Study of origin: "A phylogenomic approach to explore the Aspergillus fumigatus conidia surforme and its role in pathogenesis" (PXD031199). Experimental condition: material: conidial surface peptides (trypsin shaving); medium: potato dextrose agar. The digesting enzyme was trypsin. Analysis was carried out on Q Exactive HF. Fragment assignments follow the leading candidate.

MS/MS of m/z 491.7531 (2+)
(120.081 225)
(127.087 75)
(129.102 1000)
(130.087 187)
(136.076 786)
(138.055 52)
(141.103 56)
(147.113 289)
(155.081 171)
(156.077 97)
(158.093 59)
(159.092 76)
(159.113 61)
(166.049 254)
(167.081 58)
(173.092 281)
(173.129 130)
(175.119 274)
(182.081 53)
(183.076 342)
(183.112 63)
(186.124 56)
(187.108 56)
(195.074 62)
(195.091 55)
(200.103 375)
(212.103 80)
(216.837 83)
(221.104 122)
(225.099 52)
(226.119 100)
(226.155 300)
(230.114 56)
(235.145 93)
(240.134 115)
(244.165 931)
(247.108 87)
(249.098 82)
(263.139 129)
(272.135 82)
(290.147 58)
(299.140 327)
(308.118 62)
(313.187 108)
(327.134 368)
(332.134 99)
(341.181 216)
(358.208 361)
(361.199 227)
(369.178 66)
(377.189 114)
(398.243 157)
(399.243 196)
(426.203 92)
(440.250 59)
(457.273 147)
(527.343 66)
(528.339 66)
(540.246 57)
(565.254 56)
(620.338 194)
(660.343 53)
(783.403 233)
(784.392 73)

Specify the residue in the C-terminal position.
Lysine (K).

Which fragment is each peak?
147.113: y1 +K
244.165: y2 +P
358.208: y3 +N
457.273: y4 +V
620.338: y5 +Y
783.403: y6 +Y
200.103: b2 +AQ
129.102: y1-H2O
130.087: y1-NH3
226.155: y2-H2O
341.181: y3-NH3
440.250: y4-NH3
183.076: b2-NH3
426.203: YYV internal
540.246: YYVN internal
136.076: Imm-Y

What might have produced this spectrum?
AQYYVNPK
Match probability: 0.99
Not ruled out: none found

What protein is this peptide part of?
Secreted beta-glucosidase sun1 (sun1, Q4WGL5, Aspergillus fumigatus), residues 312 to 319 (shared; other genes: 8).

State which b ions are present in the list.
b2.